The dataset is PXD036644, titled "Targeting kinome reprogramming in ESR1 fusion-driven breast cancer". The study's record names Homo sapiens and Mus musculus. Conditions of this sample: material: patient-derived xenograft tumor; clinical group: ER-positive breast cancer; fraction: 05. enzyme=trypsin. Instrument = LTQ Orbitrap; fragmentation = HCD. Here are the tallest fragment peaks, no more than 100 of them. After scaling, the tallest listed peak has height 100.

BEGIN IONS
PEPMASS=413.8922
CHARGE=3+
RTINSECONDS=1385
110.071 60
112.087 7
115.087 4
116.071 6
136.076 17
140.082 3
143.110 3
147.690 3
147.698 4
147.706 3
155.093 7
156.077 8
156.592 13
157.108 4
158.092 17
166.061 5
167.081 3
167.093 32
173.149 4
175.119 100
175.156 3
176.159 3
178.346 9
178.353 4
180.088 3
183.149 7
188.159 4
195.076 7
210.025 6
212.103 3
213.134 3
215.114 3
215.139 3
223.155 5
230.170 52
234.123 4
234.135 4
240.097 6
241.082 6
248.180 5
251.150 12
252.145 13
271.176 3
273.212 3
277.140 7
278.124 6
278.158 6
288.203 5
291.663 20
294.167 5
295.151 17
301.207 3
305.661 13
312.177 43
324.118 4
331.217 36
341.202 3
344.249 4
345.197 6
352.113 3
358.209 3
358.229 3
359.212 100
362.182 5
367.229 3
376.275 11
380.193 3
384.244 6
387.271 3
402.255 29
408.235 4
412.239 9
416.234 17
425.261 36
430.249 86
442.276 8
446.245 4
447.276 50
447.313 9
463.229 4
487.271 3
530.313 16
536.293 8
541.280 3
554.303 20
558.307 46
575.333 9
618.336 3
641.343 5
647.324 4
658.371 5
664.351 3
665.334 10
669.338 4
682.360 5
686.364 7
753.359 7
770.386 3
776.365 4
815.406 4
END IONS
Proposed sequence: [+229.1629]-EAQQELHR [firm]
PTMs: a TMT 6/10/11-plex tag on the N-terminus; Molecular formula: C49[13C]4H87N16[15N]O17; Theoretical neutral mass: 1238.6570 Da; Error: -1.8 ppm; Share of listed intensity explained: 64%; Bond coverage: 7 of 7; Stretches of unproven order: none
Marked peaks: 175.119: y1, 312.177: y2, 156.592: y2++, 425.261: y3, 213.134: y3++, 554.303: y4, 682.360: y5, 359.212: b1, 430.249: b2, 558.307: b3, 686.364: b4, 815.406: b5, 157.108: y1-H2O, 158.092: y1-NH3, 294.167: y2-H2O, 295.151: y2-NH3, 408.235: y3-NH3, 536.293: y4-H2O, 664.351: y5-H2O, 665.334: y5-NH3, 412.239: b2-H2O, 541.280: b3-NH3, 669.338: b4-NH3, 331.217: a1, 402.255: a2, 530.313: a3, 658.371: a4, 223.155: internal LH-CO, 251.150: internal LH, 362.182: internal ELH-H2O, 380.193: internal ELH, 110.071: H immonium, 112.087: R-NH3 immonium, 230.170: intact tag